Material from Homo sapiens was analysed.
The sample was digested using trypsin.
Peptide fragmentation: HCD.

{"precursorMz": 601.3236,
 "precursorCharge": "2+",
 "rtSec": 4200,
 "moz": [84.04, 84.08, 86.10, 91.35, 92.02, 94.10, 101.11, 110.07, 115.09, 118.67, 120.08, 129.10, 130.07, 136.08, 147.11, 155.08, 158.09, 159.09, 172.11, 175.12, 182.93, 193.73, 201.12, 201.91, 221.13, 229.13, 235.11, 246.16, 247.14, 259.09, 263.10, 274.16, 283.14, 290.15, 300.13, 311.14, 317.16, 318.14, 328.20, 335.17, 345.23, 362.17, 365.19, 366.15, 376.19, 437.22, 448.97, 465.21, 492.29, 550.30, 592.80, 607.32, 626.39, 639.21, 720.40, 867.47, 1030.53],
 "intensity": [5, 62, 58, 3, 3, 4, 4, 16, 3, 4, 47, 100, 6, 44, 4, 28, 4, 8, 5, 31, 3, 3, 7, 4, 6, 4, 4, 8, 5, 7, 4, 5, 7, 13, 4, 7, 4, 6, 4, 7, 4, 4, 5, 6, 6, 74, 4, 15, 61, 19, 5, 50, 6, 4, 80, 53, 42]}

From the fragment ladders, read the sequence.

Precursor m/z 601.3236 at 2+ works out to 1200.633 Da neutral mass.

For the y series, read from the C-terminus and start from water plus a proton (19.018):
y1 175.12: +156.10 = R
y2 246.16: +71.04 = A
y3 345.23: +99.07 = V
y4 492.29: +147.06 = F
y5 607.32: +115.03 = D
y6 720.40: +113.08 = L/I
y7 867.47: +147.07 = F
y8 1030.53: +163.06 = Y
Delta mass, final y ion to intact peptide (MH+): 171.11 = K with the terminal +43.01

Stepping through the b ions from the N-terminus, beginning from a proton (1.007):
b1 172.11: +171.10 = K with the terminal +43.01
b2 335.17: +163.06 = Y

Peptide matched to the spectrum: [+43.0058]-KYFIDFVAR, computed mass 1200.629 Da. These steps cannot tell L from I.

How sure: confident
Peak assignments: 84.08 -> imm. K-NH3 | 86.10 -> imm. L/I | 101.11 -> imm. K | 120.08 -> imm. F | 136.08 -> imm. Y | 158.09 -> y1-NH3 | 172.11 -> b1 | 175.12 -> y1 | 229.13 -> y2-NH3 | 246.16 -> y2 | 247.14 -> internal-FV | 283.14 -> internal-YF-CO | 311.14 -> internal-YF | 318.14 -> b2-NH3 | 328.20 -> y3-NH3 | 335.17 -> b2 | 345.23 -> y3 | 362.17 -> internal-DFV | 376.19 -> internal-FID | 465.21 -> b3-NH3 | 492.29 -> y4 | 607.32 -> y5 | 720.40 -> y6 | 867.47 -> y7 | 1030.53 -> y8